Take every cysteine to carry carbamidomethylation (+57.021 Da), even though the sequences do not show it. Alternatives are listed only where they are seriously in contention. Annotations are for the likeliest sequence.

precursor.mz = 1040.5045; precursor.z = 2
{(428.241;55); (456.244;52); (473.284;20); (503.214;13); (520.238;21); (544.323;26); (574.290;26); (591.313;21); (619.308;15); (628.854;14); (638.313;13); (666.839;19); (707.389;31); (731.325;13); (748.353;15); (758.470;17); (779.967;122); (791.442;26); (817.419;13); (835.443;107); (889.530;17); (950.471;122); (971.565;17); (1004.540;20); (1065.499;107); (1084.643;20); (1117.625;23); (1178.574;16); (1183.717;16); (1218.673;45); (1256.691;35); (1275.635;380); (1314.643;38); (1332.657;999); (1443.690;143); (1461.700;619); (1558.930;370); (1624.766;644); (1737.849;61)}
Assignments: y_4 473.284, y_5 +A 544.323, y_6 +Y 707.389, y_7 +Q 835.443, y_8 +D 950.471, y_9 +D 1065.499, y_10 +L 1178.574, y_11 +P 1275.635, y_12 +G 1332.657, y_13 +E 1461.700, y_14 +Y 1624.766, y_15 +L 1737.849, b_4 456.244, b_5 +Y 619.308, b_6 +E 748.353, y_12-18 1314.643, y_13-18 1443.690, b_6-17 731.325, a_5 591.313, internal ENLY 520.238
Match: VENLYEGPLDDQYANAIR
P(correct): 99%
Could also be: none
Modifications: none
Formula: C91H138N24O32
Theoretical neutral mass: 2078.9909 Da
Backbone bonds with an ion: 12 of 17
From protein: Elongation factor 2 (LOS1, Q9ASR1)
Species: Arabidopsis thaliana
Observed mass: 2078.994 Da

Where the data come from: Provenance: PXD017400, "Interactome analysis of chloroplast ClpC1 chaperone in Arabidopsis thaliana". The sample originates from Arabidopsis thaliana. Digestion was done with trypsin. Instrument = Q Exactive.